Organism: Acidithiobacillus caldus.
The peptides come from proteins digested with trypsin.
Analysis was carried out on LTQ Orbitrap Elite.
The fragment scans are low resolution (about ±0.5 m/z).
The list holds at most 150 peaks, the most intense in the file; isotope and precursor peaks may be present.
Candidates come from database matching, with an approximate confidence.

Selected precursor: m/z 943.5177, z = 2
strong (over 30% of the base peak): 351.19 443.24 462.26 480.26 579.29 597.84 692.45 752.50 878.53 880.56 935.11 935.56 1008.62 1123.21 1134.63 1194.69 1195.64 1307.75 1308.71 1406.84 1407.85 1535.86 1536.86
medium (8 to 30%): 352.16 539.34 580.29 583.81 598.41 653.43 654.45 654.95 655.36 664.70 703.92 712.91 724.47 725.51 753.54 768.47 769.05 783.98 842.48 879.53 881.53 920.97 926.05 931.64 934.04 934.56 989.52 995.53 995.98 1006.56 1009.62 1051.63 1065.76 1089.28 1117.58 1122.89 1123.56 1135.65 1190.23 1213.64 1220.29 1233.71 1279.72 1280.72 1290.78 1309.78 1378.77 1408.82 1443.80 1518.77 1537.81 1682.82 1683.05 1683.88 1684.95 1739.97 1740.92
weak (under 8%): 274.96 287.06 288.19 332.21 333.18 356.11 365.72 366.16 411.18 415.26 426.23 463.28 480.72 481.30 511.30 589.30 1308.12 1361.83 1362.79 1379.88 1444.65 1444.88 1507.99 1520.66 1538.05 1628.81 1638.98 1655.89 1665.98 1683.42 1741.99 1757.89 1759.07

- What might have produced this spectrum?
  {"RTGQPLVQQWIVEFGK": 0.99}

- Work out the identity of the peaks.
  1406.84 b12; 1307.75 b11; 1535.86 b13; 1407.85 b12 M+1; 752.50 b7; 1536.86 b13 M+1; 579.29 y5; 1194.69 b10; 351.19 y3; 1008.62 b9; 1134.63 y9; 480.26 y4; 443.24 b4; 1195.64 b10 M+1; 597.84 b10^2+; 880.56 b8; 692.45 y6; 462.26 y4-H2O; 878.53 y7; 1009.62 b9 M+1; 934.56 precursor-H2O^2+; 1443.80 y12; 724.47 a7; 653.43 b6; 768.47 b13^2+; 881.53 b8 M+1; 753.54 b7 M+1; 1135.65 y9 M+1; 1279.72 a11; 879.53 y7 M+1; 1117.58 y9-NH3; 1682.82 b14; 703.92 b12^2+; 580.29 y5 M+1; 352.16 y3 M+1; 1740.92 b15 M+1; 1739.97 b15; 1518.77 b13-NH3; 989.52 y8-NH3; 1290.78 b11-NH3; 1233.71 y10; 1006.56 y8; 1444.65 y12 M+1; 426.23 b4-NH3; 1665.98 b14-NH3; 415.26 a4; 333.18 y3-H2O

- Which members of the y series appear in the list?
  y3, y4, y5, y6, y7, y8, y9, y10 and y12.

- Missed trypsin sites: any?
  Yes, 1: after R1.

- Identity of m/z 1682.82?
  The peak at m/z 1682.82 is assigned to b14, which represents the first 14 residues (RTGQPLVQQWIVEF), charge 1+.

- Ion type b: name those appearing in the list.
  b4, b6, b7, b8, b9, b10, b11, b12, b13, b14 and b15.